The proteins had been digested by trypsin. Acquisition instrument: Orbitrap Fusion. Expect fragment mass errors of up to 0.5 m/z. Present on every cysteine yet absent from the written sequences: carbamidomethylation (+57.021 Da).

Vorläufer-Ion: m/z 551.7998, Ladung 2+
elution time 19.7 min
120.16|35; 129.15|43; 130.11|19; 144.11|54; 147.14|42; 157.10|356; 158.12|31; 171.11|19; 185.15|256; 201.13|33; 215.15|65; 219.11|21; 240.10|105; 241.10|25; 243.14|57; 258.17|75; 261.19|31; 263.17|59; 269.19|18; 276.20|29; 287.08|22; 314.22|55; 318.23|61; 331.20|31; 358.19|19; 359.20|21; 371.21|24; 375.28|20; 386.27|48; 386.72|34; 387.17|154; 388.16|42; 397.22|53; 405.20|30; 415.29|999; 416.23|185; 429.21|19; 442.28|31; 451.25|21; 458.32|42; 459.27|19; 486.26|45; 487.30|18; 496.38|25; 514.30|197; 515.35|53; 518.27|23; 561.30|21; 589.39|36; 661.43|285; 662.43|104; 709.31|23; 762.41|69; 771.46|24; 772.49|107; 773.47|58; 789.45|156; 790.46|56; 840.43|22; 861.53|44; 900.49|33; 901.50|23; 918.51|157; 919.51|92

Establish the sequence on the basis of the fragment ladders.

Precursor neutral mass is 1101.585 Da (m/z 551.7998, charge state 2+).

y series, C-terminal end first, starting from the mass of water plus a proton (19.018):
y1 147.14: +128.12 = K/Q
y 261.19: +114.05 = a mass that would fit N, or G + G
y 318.23: +57.04 = G
y 415.29: +97.06 = P
y 514.30: +99.01 = V
y 661.43: +147.13 = F
y 789.45: +128.02 = K/Q
y 918.51: +129.06 = E
The last y ion falls 184.08 short of MH+, which corresponds to a gap (could be A + L/I, or P + S, in either order)

In the b series, reading runs from the N-terminus and begins at a proton (1.007):
b2 185.15: +184.14 = a gap (could be A + L/I, or P + S, in either order)
b3 314.22: +129.07 = E
b4 442.28: +128.06 = K/Q
b5 589.39: +147.11 = F

From these steps alone: [184.14]E(K/Q)FVPG[114.05](K/Q).

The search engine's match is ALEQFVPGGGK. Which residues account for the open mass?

AL accounts for the 184.14 gap (calc. 184.121).
GG accounts for the 114.05 gap (calc. 114.043).
Whole peptide: calculated 1101.582 Da, measured 1101.585.

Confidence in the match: confident
Fragment matches: 147.14 -> y1 | 261.19 -> y3 | 318.23 -> y4 | 415.29 -> y5 | 514.30 -> y6 | 661.43 -> y7 | 331.20 -> y7^2 | 789.45 -> y8 | 918.51 -> y9 | 185.15 -> b2 | 314.22 -> b3 | 442.28 -> b4 | 589.39 -> b5 | 129.15 -> y1-18 | 243.14 -> y3-18 | 397.22 -> y5-18 | 771.46 -> y8-18 | 772.49 -> y8-17 | 900.49 -> y9-18 | 157.10 -> a2 | 561.30 -> a5 | 120.16 -> immonium F | 416.23 -> y5 M+1 | 515.35 -> y6 M+1 | 662.43 -> y7 M+1 | 773.47 -> y8-17 M+1 | 790.46 -> y8 M+1 | 919.51 -> y9 M+1